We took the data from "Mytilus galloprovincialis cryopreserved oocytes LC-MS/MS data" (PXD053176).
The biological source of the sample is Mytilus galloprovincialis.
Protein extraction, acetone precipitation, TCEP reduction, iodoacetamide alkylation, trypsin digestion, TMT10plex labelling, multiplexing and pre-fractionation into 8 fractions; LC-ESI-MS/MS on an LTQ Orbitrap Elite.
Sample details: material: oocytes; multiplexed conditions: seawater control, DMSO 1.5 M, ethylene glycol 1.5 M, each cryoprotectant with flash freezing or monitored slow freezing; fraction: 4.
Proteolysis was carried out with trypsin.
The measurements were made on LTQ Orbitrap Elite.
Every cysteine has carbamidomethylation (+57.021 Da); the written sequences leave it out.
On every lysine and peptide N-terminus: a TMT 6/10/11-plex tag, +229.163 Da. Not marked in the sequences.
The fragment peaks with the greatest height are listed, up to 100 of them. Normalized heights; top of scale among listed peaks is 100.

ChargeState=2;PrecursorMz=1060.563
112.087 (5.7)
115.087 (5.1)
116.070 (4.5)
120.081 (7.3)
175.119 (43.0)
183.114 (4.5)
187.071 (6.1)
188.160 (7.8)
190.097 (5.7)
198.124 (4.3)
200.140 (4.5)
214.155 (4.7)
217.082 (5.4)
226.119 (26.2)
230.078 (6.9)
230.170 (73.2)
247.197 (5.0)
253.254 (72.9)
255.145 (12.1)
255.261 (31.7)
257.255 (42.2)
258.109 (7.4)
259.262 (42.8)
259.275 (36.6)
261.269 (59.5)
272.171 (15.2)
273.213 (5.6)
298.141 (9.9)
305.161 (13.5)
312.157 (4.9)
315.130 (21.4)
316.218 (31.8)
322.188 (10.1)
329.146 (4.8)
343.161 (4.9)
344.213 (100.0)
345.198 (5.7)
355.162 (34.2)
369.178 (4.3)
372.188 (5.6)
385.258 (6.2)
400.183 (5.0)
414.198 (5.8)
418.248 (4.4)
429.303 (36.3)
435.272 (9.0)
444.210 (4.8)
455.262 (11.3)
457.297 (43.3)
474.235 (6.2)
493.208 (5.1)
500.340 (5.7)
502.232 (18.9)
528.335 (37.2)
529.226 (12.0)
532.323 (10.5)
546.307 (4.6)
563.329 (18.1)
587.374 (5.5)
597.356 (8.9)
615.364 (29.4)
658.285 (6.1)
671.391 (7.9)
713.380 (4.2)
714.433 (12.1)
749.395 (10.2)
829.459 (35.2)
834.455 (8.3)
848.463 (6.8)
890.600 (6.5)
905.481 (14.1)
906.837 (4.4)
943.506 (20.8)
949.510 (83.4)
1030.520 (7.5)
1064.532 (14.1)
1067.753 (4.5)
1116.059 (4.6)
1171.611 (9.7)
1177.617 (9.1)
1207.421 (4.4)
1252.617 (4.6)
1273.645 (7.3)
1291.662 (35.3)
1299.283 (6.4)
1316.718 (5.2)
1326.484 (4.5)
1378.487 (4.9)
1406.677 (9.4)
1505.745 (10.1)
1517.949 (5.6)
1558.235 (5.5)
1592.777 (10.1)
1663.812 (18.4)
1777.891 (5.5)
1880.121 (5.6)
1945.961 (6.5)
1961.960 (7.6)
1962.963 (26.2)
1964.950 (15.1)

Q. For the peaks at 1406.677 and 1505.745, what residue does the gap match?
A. A difference of 99.068 is observed; it matches valine (V), residue mass 99.068.

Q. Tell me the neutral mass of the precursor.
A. 2119.111 Da, which is the difference m/z − 1.00728 multiplied by 2.

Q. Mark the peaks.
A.
344.213	b1
949.510	y8
230.170	intact tag
457.297	b2
175.119	y1
528.335	b3
429.303	a2
1291.662	y11
829.459	b6
316.218	a1
615.364	b4
315.130	int(GEQ)
943.506	b7
1663.812	y15
563.329	y4
1064.532	y9
305.161	y2-NH3
714.433	b5
749.395	y6
1505.745	y13
322.188	y2
1592.777	y14
1171.611	b9
1406.677	y12
1177.617	y10
435.272	y3
597.356	b4-H2O
258.109	int(EQ)
1273.645	y11-H2O
120.081	imm(F)
230.078	int(DN)
848.463	y7
187.071	int(GE)
414.198	int(VGEQ)
112.087	imm(R-NH3)
500.340	a3
587.374	a4
217.082	int(DT)
343.161	int(DNL)
444.210	int(NLDT)
329.146	int(VDN)
546.307	y4-NH3
418.248	y3-NH3

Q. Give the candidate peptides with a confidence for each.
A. NLASVDNLDTVGEQIFR
Probability: 99%

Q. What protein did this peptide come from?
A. Uncharacterized protein (MGAL_10B060904, A0A8B6ECQ5), residues 285 to 301.

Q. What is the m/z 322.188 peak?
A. The annotation at m/z 322.188 is y2, which stands for the last 2 residues (FR), charge 1+.